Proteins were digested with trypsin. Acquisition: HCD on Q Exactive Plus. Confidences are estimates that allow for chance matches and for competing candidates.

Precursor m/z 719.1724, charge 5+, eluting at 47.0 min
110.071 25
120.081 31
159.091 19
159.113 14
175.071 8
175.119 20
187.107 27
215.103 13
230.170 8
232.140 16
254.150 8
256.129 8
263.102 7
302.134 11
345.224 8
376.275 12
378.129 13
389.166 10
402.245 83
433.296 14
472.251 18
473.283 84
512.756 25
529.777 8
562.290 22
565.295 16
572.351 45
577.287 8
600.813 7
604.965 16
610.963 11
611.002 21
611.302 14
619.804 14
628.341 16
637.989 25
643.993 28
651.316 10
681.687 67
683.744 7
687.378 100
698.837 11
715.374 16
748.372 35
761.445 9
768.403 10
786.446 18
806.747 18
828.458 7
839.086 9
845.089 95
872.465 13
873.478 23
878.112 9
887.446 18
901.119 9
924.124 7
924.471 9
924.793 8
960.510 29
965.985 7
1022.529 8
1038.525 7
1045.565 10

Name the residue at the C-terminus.
R = arginine.

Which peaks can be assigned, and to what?
mz,ion
175.12,y1
232.14,y2
345.22,y3
402.25,y4
473.28,y5
572.35,y6
687.38,y7
786.45,y8
873.48,y9
960.51,y10
651.32,b3
887.45,b5
512.76,b6++
562.29,b7++
619.80,b8++
698.84,b10++
748.37,b11++
577.29,b13+++
643.99,b15+++
681.69,b16+++
768.40,b18+++
806.75,b19+++
845.09,b20+++
878.11,b21+++
872.47,y17-H2O++
159.11,internal VS-CO
175.07,internal SS
187.11,internal VS
215.10,internal VD
254.15,internal GVP
263.10,internal FD
302.13,internal DVS
378.13,internal FDD
389.17,internal DVSS
110.07,H immonium
120.08,F immonium
230.17,intact tag

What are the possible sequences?
[TMT6plex]-EYEVHHVDTGVPHTVLLFDDVSSVDVAGLGR (0.99)

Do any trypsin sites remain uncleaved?
Missed sites: 0.

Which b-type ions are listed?
b3, b5, b6, b7, b8, b10, b11, b13, b15, b16, b18, b19, b20 and b21.

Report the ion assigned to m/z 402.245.
The ion y4 accounts for m/z 402.245: the last 4 residues (GLGR), charge 1+.

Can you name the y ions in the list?
y1, y2, y3, y4, y5, y6, y7, y8, y9 and y10.